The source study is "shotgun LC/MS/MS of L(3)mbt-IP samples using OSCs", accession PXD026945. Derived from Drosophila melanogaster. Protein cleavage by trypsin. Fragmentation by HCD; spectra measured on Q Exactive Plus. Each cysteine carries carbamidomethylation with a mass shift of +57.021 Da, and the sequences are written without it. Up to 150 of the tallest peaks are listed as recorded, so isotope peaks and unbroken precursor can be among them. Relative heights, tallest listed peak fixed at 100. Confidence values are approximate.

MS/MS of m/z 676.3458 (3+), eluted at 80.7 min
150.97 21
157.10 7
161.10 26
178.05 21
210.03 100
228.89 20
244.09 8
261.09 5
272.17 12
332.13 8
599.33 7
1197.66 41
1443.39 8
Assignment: GVDQAEMVPSSVANEKIPR
Match confidence: 0.60
Observed mass: 2026.016 Da
Matched peaks: 272.17 -> y2; 1197.66 -> y11; 599.33 -> y11++; 157.10 -> b2; 332.13 -> internal AEM